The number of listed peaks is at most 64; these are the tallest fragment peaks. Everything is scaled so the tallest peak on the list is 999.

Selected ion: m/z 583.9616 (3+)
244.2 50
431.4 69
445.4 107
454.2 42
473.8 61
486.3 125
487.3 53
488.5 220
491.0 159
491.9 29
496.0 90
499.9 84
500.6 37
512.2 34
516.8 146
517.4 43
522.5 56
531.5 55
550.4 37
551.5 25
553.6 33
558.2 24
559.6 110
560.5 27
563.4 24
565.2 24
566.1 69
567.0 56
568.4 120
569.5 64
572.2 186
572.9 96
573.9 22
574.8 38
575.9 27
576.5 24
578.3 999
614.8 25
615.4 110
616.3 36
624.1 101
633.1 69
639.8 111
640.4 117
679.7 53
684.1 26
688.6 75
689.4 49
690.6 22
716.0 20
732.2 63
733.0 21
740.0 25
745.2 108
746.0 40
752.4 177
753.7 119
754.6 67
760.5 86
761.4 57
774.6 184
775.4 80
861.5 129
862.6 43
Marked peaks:
244.2 y2 +PK
760.5 y7
861.5 y8 +T
431.4 y8^2
499.9 y9^2 +H
568.4 y10^2 +H
486.3 b4
615.4 b5 +E
752.4 b6 +H
445.4 b7^2 +H
496.0 b8^2 +T
491.0 y9-18^2
624.1 y11-18^2
745.2 b13-18^2
578.3 precursor-18^3
487.3 b4+i
616.3 b5+i
862.6 y8+i
Assignment: ITRDEHHTALSNMPK
Assignment confidence: very high
Alternative assignments: none
Calculated monoisotopic mass: 1748.8628 Da | Mass error: +0.1 ppm | Cleavages seen: 6 of 14 | Precursor neutral mass: 1748.863 Da | Stretches of unproven order: I1-D4, A9-M13, P14-K15

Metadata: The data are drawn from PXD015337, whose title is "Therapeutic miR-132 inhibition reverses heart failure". Sample organism: Rattus norvegicus. Recorded for this sample: material: neonatal rat cardiomyocytes, membrane protein fraction. Cleaved with trypsin. Instrument: Orbitrap Fusion Lumos. Low-resolution MS/MS; allow 0.5 m/z on fragment masses.